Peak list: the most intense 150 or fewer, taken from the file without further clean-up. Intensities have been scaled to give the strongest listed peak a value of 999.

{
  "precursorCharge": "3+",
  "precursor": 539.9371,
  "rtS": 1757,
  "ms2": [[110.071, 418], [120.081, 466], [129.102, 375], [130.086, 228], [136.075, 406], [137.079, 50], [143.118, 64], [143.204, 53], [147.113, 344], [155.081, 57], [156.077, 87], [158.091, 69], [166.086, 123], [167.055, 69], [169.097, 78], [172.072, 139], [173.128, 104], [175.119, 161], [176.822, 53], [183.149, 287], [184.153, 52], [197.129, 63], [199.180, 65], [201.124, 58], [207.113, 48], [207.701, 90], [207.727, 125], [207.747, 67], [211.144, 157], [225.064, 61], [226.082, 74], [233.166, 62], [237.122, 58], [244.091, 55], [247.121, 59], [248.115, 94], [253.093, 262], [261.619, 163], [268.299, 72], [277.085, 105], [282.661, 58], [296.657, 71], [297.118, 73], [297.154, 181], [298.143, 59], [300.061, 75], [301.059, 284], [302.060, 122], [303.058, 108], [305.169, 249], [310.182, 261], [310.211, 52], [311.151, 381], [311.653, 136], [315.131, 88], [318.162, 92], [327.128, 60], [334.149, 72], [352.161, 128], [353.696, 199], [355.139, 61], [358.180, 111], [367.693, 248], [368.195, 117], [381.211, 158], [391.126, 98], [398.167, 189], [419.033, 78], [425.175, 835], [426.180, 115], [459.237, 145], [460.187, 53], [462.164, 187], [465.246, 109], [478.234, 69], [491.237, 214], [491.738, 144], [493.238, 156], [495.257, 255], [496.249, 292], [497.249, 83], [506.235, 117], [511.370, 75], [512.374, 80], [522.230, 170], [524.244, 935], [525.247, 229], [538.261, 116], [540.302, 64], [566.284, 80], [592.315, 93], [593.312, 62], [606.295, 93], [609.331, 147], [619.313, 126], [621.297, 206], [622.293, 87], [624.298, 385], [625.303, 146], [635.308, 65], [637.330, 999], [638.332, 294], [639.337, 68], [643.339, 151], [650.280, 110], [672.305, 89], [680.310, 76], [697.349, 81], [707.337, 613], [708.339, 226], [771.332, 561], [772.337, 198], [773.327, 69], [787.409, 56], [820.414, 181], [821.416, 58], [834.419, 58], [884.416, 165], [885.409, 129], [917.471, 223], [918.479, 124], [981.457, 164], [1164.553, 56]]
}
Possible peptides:
- ATHDVLPLM[Oxidation]ENAYK (firm)
Molecular formula: C71H112N18O23S | Monoisotopic mass: 1616.7868 Da | Error: +1.6 ppm | Explained intensity: 63% | Backbone bonds with an ion: 9 of 13 | Observed mass: 1616.789 Da
Peak labels:
mz,ion
147.113,y_1+
381.211,y_3+
495.257,y_4+
624.298,y_5+
771.332,y_6+
884.416,y_7+
981.457,y_8+
491.237,y_8++
425.175,b_4+
524.244,b_5+
637.330,b_6+
367.693,b_7++
129.102,y_1-H2O+
130.086,y_1-NH3+
478.234,y_4-NH3+
606.295,y_5-H2O+
707.337,y_6-CH4SO+
820.414,y_7-CH4SO+
917.471,y_8-CH4SO+
459.237,y_8-CH4SO++
155.081,b_2-H2O+
506.235,b_5-H2O+
619.313,b_6-H2O+
496.249,a_5+
609.331,a_6+
183.149,int LP-CO
211.144,int LP
226.082,int EN-H2O
244.091,int EN
253.093,int HD
277.085,int M[Oxidation]E
297.118,int ENA-H2O
310.211,int VLP
315.131,int ENA
352.161,int HDV
358.180,int PLM[Oxidation]
391.126,int M[Oxidation]EN
462.164,int M[Oxidation]ENA
465.246,int HDVL
672.305,int PLM[Oxidation]ENA
110.071,imm H
136.075,imm Y
137.079,imm Y iso1
184.153,int LP-CO iso1
368.195,b_7++ iso1
426.180,b_4+ iso1
491.738,y_8++ iso1
497.249,a_5+ iso1
525.247,b_5+ iso1
625.303,y_5+ iso1
638.332,b_6+ iso1
639.337,b_6+ iso2
708.339,y_6-CH4SO+ iso1
772.337,y_6+ iso1
821.416,y_7-CH4SO+ iso1
918.479,y_8-CH4SO+ iso1

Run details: Digestion: trypsin. The spectra come from Q Exactive, and fragmentation was by HCD.